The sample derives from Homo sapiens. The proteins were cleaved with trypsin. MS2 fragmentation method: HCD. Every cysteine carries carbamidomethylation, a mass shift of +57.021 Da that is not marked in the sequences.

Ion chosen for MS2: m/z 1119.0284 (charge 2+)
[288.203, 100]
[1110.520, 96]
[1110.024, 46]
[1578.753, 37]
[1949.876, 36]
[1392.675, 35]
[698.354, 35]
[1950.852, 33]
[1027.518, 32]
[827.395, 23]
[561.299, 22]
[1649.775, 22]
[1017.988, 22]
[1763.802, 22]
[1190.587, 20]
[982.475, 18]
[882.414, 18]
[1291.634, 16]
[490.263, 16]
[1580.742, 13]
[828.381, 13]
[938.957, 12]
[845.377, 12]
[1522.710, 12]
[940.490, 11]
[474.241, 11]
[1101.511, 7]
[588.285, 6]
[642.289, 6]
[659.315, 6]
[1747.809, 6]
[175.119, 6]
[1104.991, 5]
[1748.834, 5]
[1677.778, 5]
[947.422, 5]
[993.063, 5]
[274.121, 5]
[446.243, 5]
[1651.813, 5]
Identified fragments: 175.119 = y1 +R, 288.203 = y2 +L, 490.263 = y4 +SD, 561.299 = y5 +A, 698.354 = y6 +H, 827.395 = y7 +E, 940.490 = y8 +L, 1027.518 = y9 +S, 1190.587 = y10 +Y, 1291.634 = y11 +T, 1392.675 = y12 +T, 1578.753 = y14 +GE, 1649.775 = y15 +A, 1763.802 = y16 +N, 882.414 = y16++, 938.957 = y17++ +L, 982.475 = y18++ +S, 1017.988 = y19++ +A, 274.121 = b3 +MAA, 474.241 = b5 +SL, 588.285 = b6 +N, 659.315 = b7 +A, 845.377 = b9 +GE, 1747.809 = b17, 1949.876 = b19 +SD, 642.289 = b7-NH3, 446.243 = a5, 1110.024 = parent-H2O++, 1110.520 = parent-NH3++
Proposed peptide: MAASLNAGETTYSLEHASDLR
How sure: near certain
Mods: none
Calculated mass: 2236.0430 Da
Mass error: -0.3 ppm
Explained intensity: 87%
Source protein: Rabenosyn-5 (RBSN, Q9H1K0)
Measured neutral mass: 2236.042 Da
Order not fixed by the main ion series: M1-A2, G8-E9, S18-D19